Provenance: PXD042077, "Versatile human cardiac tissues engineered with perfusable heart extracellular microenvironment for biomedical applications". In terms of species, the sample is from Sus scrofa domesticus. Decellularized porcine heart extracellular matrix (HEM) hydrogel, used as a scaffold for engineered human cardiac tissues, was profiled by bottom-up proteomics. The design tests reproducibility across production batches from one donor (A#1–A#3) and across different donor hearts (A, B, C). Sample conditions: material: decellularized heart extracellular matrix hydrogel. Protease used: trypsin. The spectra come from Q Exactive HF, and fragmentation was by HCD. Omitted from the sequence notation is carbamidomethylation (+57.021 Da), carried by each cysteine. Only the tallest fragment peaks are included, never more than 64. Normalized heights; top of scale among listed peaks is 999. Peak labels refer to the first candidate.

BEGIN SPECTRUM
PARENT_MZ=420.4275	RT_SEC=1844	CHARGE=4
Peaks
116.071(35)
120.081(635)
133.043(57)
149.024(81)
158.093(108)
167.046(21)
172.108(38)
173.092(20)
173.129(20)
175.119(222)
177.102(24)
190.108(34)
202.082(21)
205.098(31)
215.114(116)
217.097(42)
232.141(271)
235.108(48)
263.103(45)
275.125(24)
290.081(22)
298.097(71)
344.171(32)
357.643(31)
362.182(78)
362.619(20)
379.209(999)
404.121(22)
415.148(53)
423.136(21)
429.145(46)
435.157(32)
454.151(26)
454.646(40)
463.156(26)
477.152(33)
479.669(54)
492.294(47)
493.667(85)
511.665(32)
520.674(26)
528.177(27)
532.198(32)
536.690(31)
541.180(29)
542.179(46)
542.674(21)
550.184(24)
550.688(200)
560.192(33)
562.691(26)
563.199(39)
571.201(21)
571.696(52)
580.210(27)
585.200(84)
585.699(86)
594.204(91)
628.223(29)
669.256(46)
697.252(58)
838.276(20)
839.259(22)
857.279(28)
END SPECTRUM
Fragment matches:
- 120.081: F immonium
- 133.043: C(cam) immonium
- 158.093: y1-NH3+
- 175.119: y1+
- 177.102: int FG-CO
- 190.108: y3++
- 202.082: int NS
- 205.098: int FG
- 215.114: y2-NH3+
- 232.141: y2+
- 235.108: a2+
- 263.103: b2+
- 275.125: int HH
- 290.081: int CE
- 298.097: int CH
- 362.182: y3-NH3+
- 379.209: y3+
- 423.136: b3+
- 429.145: b6++
- 435.157: int CHH
- 492.294: y4+
- 493.667: b7++
- 532.198: a4+
- 541.180: int HCEN
- 542.179: b4-H2O+
- 550.184: int DCHH
- 550.688: b8++
- 560.192: b4+
- 585.200: b9-H2O++
- 585.699: b9-H2O++ iso1
- 594.204: b9++
- 669.256: a5+
- 697.252: b5+
- 857.279: b6+
Likeliest peptide: FDCHHCENSLFGR
Match confidence: secure, 99%
Runners-up: none found
Modifications: only the fixed ones; Elemental formula: C70H99N23O22S2; Calculated mass: 1677.6776 Da; Backbone bonds with an ion: 11 of 12; Measured neutral mass: 1677.681 Da; Order not shown by the fragments: F1-D2